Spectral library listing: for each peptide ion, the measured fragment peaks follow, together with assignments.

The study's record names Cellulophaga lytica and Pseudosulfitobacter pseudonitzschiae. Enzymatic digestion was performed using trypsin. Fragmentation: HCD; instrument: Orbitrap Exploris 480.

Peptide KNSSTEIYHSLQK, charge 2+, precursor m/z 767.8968
(129.102 83) y1-H2O
(147.112 22) y1
(258.144 22) y2-NH3
(275.170 23) y2
(331.199 47)
(388.252 16) y3
(475.287 30) y4
(516.311 18)
(525.378 38)
(574.267 20) b10^2+
(612.354 24) y5
(617.362 38)
(638.331 15)
(652.343 15)
(675.856 25)
(686.322 17) b12-NH3^2+
(694.849 47) b12^2+
(695.340 23) y12-NH3^2+
(703.847 30) y12^2+
(711.360 16)
(719.332 25)
(730.449 31)
(739.449 59)
(740.440 15)
(749.872 21)
(750.378 32)
(758.380 35) y6-NH3
(758.886 70) prec-H2O^2+
(759.390 100) prec-NH3^2+
(775.418 40) y6
(888.483 18) y7
(923.443 15) b8
(1017.564 38)
(1060.491 16) b9
(1118.573 22) y9
(1205.599 16) y10
(1260.607 20) b11
(1292.660 38) y11
(1293.634 17)
(1406.678 31) y12
Probability: 99%

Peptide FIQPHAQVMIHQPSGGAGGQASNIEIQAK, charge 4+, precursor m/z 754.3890
(101.071 55) immonium Q
(115.050 22) int GG
(120.081 22) immonium F
(147.113 18) y1
(186.088 21) int GQ
(218.150 24) y2
(233.165 50) a2
(237.135 15)
(261.160 25) b2
(329.182 17) y3-NH3
(346.209 34) y3
(389.219 30) b3
(459.293 50) y4
(577.296 16)
(588.336 99) y5
(612.276 16)
(619.646 19) b18^3+
(638.657 19) b19^3+
(701.421 55) y6
(705.360 20)
(715.872 35) b12^2+
(734.860 17)
(784.395 27) y17-NH3^2+
(815.463 57) y7
(827.404 27)
(834.919 15)
(864.937 51) b16^2+
(885.473 18) y8-NH3
(886.466 17)
(900.457 64) b17^2+
(902.495 100) y8
(928.968 54) b18^2+
(956.507 18)
(957.479 65) b19^2+
(965.986 22)
(973.532 58) y9
(1021.508 54) b20^2+
(1057.032 15) b21^2+
(1159.592 16)
(1430.741 18) b12
Probability: 99%

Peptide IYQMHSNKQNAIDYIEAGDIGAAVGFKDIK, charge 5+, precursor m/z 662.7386
(102.055 34) immonium E
(129.102 21) y1-H2O
(136.076 85) immonium Y
(147.113 25) y1
(185.165 42)
(213.160 21)
(244.093 19) int AGD
(249.160 26) a2
(260.197 63) y2
(355.125 21)
(503.292 47) y10^2+
(515.248 17) b13^3+
(559.834 28) y11^2+
(617.350 16) y12^2+
(645.857 62) y13^2+
(658.314 20) b11^2+
(658.816 20) b11^2+ isotope
(681.376 60) y14^2+
(707.418 46)
(714.855 18) b12^2+
(715.835 22)
(736.893 27) y15-H2O^2+
(737.396 35) y15-H2O^2+ isotope
(745.404 30)
(745.897 92) y15^2+
(772.371 100) b13^2+
(797.361 29)
(802.445 16) y16^2+
(806.480 29) y7
(830.452 17)
(839.904 26)
(845.393 26) b14-NH3^2+
(853.905 69) b14^2+
(854.404 92) b14^2+ isotope
(877.515 34) y8
(887.474 43)
(910.446 20) b15^2+
(948.556 18) y9
(975.468 17)
(1005.574 64) y10
Probability: 99%

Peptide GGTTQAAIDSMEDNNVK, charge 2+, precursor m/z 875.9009
(129.103 16) y1-H2O
(175.119 43)
(215.141 9)
(230.114 12) int TQ
(271.140 10) int QAA
(299.135 22) b4-H2O
(300.157 10) int AID
(310.176 10)
(390.198 15)
(427.195 13) b5-H2O
(474.267 17) y4
(480.219 10)
(481.205 10)
(498.231 15) b6-H2O
(516.239 14) b6
(569.268 15) b7-H2O
(587.275 15) b7
(588.324 35)
(653.811 9) y12^2+
(654.320 31)
(718.337 17) y6
(810.901 24)
(845.406 14)
(849.386 14) y7
(857.462 9)
(857.913 14)
(858.410 23)
(866.419 100)
(936.411 35) y8
(1051.437 89) y9
(1161.515 15)
(1162.523 35) b12
(1164.522 71) y10
(1175.564 13)
(1235.557 77) y11
(1306.597 63) y12
(1434.625 10)
(1438.672 9)
(1575.732 19)
(1576.754 9)
Probability: 99%

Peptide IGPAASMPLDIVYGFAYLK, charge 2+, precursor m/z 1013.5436
(169.097 8) int PA
(226.119 14) int GPA
(240.135 12) int PAA
(268.166 6) b3
(269.161 9)
(297.156 23) int GPAA
(311.208 9) a4
(326.172 6) int PLD
(327.167 7) int PAAS
(339.203 8) b4
(365.218 6)
(382.250 15)
(384.189 5)
(391.199 7)
(410.241 14) b5
(423.262 6) y3
(439.257 5) int PLDI
(458.207 6) int PAASM
(479.265 8) b6-H2O
(494.303 6) y4
(497.201 7)
(515.227 9)
(538.327 6) int PLDIV
(539.261 12)
(552.315 8)
(600.317 7) a7
(610.302 15) b7-H2O
(628.314 13) b7
(698.388 15) y6
(861.452 20) y7
(928.496 6) y17^2+
(928.991 9) y17^2+ isotope
(960.519 11) y8
(976.517 6)
(1073.606 9) y9
(1188.634 7) y10
(1398.770 100) y12
(1529.814 15) y13
(1616.843 21) y14
(1687.876 7) y15
Probability: 99%

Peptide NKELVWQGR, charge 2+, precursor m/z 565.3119
(129.102 45)
(175.119 7) y1
(184.108 8)
(198.124 6)
(209.092 21)
(215.138 4)
(226.119 18) b2-NH3
(229.118 9)
(232.141 6) y2
(240.135 10)
(243.146 17) b2
(268.130 5)
(337.151 8)
(354.176 7) b3-H2O
(355.161 9) b3-NH3
(360.199 7) y3
(372.188 23) b3
(386.737 5)
(418.206 8)
(442.252 12)
(451.260 11)
(485.272 8) b4
(508.289 16) y8^2+
(508.774 24)
(513.280 26)
(531.289 21)
(546.279 45) y4
(556.320 4)
(556.800 18) prec-NH3^2+
(584.341 6) b5
(610.297 10)
(644.374 34)
(645.348 51) y5
(758.432 76) y6
(772.468 11)
(869.466 7) y7-H2O
(870.456 4) y7-NH3
(887.475 100) y7
(901.515 10)
(1016.540 10)
Probability: 99%